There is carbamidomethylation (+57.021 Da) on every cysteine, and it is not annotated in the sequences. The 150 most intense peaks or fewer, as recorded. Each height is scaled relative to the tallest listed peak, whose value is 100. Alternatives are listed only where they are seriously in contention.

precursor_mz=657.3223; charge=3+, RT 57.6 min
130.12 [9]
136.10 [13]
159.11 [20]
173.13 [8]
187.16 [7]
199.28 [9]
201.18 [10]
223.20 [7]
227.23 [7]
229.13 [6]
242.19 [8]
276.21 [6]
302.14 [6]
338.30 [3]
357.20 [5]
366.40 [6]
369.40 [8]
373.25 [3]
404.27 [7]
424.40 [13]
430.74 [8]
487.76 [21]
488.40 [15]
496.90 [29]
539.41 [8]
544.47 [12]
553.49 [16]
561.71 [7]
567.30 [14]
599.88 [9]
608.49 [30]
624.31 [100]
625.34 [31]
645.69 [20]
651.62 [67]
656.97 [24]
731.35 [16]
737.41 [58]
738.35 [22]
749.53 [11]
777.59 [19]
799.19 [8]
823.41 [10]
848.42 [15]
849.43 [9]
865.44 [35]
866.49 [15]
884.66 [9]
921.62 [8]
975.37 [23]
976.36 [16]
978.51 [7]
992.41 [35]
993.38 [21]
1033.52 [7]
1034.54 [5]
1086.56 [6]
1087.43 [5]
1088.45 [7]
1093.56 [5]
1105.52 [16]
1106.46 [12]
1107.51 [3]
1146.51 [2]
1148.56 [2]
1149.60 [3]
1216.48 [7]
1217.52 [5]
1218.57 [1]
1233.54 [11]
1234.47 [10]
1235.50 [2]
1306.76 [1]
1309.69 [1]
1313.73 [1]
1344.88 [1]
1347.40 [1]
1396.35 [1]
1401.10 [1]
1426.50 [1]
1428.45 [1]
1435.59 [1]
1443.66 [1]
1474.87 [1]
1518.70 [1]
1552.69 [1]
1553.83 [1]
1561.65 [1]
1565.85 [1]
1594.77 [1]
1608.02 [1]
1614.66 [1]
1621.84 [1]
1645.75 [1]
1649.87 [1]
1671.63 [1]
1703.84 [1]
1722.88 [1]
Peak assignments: 624.31 = y5 | 651.62 = p-H2O+++ | 737.41 = y6 | 865.44 = y7 | 992.41 = b7 | 625.34 = y5 13C | 608.49 = b9-H2O++ | 496.90 = b7++ | 975.37 = b7-NH3 | 738.35 = y6 13C | 487.76 = b7-H2O++ | 993.38 = b7 13C | 159.11 = immonium W | 553.49 = b8++ | 976.36 = b7-NH3 13C | 1105.52 = b8 | 866.49 = y7 13C | 567.30 = y4 | 136.10 = immonium Y | 424.40 = y7-H2O++ | 544.47 = b8-H2O++ | 1106.46 = b8 13C | 1233.54 = b9 | 1234.47 = b9 13C | 921.62 = y14++ | 369.40 = y6++ | 1216.48 = b9-NH3 | 1088.45 = b8-NH3 | 404.27 = y3 | 978.51 = y8 | 276.21 = y2 | 1217.52 = b9-NH3 13C | 1093.56 = y9
Assignment: QENRYWDIQIGYQTR
ID confidence: almost certain, 99%
Modified residues: none
Formula: C87H128N26O27
Monoisotopic mass: 1968.9442 Da
Mass error: +0.4 ppm
Explained intensity: 68%
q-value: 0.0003
Protein match: Thrombospondin type-1 domain-containing protein 7A (Thsd7a, Q69ZU6)
Neutral mass: 1968.945 Da

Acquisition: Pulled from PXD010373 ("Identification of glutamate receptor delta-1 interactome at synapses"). Organism: Mus musculus. Experimental condition: strain: Swiss; material: brain synaptic membrane fraction; time: postnatal day 15; extract: immunoprecipitation, on-bead tryptic digest. The protease used was trypsin. Spectra were recorded on Orbitrap Fusion Lumos using HCD fragmentation. Fragments were measured at unit resolution, so match them within 0.5 m/z.